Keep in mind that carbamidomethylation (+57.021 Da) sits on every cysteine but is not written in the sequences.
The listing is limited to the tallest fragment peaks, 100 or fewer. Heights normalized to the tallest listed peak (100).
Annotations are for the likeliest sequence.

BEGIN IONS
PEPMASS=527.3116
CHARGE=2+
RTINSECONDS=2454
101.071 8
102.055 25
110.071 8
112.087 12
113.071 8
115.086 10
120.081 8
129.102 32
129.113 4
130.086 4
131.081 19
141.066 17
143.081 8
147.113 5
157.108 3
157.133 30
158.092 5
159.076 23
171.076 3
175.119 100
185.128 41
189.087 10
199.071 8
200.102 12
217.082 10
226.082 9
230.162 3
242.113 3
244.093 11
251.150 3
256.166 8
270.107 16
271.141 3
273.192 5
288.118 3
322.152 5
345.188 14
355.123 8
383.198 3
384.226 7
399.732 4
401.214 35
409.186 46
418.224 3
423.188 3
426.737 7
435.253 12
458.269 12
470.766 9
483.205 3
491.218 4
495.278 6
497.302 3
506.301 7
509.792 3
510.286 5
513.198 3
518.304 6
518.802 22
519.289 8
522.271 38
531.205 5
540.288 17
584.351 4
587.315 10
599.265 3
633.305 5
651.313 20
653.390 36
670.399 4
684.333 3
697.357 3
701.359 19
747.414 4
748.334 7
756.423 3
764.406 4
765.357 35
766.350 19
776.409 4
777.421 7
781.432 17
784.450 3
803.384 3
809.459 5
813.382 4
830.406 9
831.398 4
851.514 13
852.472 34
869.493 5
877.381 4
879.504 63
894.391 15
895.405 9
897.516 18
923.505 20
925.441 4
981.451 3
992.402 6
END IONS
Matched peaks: 175.119 (y1 +R), 401.214 (y3 +PE), 670.399 (y5 +LR), 399.732 (y6^2 +Q), 869.493 (y7 +A), 435.253 (y7^2), 470.766 (y8^2 +A), 185.128 (b2 +LA), 256.166 (b3 +A), 384.226 (b4 +Q), 879.504 (b8), 157.108 (y1-18), 158.092 (y1-17), 540.288 (y4-17), 781.432 (y6-17), 852.472 (y7-17), 426.737 (y7-17^2), 923.505 (y8-17), 157.133 (a2), 851.514 (a8), 518.304 (prec-18^2), 518.802 (prec-17^2), 271.141 (internal-AAQ), 101.071 (imm. Q), 102.055 (imm. E), 112.087 (imm. R-17), 129.113 (imm. R)
Peptide call: LAAQLRPER [0.99]
Formula: C45H80N16O13
Calculated mass: 1052.6091 Da
Backbone bonds with an ion: 6 of 8
Order taken from the database: L5-R6, P7-E8
Likely also present: ASENELSM[+15.9949]R [z=2] - 159.076 (b2), 288.118 (b3), 322.152 (y2), 409.186 (y3), 522.271 (y4), 531.205 (b5), 651.313 (y5), 765.357 (y6)

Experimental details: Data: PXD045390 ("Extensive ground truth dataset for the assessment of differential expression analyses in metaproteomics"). Cleavage enzyme: trypsin. Mass spectrometer: Orbitrap Exploris 480. Fragmentation method: HCD.